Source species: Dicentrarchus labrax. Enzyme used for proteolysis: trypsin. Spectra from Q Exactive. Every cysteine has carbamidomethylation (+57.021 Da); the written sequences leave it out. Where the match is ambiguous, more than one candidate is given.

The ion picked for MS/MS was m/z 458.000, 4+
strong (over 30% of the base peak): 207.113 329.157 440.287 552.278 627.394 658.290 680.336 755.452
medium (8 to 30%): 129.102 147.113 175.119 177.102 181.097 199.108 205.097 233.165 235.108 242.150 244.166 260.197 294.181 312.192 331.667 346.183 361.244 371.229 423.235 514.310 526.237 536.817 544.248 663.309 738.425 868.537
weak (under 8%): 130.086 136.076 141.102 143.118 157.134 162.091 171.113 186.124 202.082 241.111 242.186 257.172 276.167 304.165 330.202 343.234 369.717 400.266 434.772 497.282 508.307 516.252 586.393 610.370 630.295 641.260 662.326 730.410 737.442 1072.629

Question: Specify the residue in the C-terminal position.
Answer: K, that is, lysine.

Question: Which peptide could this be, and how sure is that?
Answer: RGDQSNVGFIQLNRPK
Est. probability: 99%

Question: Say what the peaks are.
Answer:
129.102,y1-H2O
130.086,y1-NH3
147.113,y1
244.166,y2
304.165,internal VGF
329.157,b3
369.717,y6-NH3^2+
400.266,y3
434.772,y7^2+
497.282,y4-NH3
508.307,y8^2+
514.310,y4
516.252,a5
526.237,b5-H2O
536.817,y9^2+
544.248,b5
610.370,y5-NH3
627.394,y5
630.295,a6
641.260,b6-NH3
658.290,b6
738.425,y6-NH3
755.452,y6
868.537,y7
1072.629,y9

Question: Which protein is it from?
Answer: Enoyl-CoA hydratase, mitochondrial (echs1, A0A8C4DBT5), residues 67 to 82.

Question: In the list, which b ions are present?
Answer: b3, b5 and b6.

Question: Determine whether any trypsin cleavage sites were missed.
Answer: Count: 1. Location: after R1.